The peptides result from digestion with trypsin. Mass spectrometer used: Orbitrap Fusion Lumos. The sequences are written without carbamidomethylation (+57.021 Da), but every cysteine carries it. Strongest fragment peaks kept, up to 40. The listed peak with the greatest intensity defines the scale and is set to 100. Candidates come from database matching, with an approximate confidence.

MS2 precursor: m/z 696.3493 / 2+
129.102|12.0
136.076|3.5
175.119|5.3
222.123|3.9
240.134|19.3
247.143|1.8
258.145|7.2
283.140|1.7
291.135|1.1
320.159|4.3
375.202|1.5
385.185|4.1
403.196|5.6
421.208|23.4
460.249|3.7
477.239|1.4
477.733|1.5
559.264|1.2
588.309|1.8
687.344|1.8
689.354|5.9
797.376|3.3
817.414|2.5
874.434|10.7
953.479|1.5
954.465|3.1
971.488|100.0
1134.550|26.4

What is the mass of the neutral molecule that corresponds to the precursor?
The neutral mass is 1390.684 Da, from (m/z − 1.00728) × 2.

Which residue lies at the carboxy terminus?
R = arginine.

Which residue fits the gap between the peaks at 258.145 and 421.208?
The residue matching the gap of 163.063 is tyrosine (Y), residue mass 163.063.

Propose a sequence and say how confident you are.
EKYPGQTQGLDR [confident]

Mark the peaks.
ion	m/z
Imm-Y	136.076
y1	175.119
b2-18	240.134
b2	258.145
PGQ internal	283.140
b3-18	403.196
b3	421.208
y4	460.249
y9-18^2	477.239
y9-17^2	477.733
y10-17^2	559.264
y5	588.309
prec-18^2	687.344
y6	689.354
y7	817.414
y8	874.434
y9-18	953.479
y9-17	954.465
y9	971.488
y10	1134.550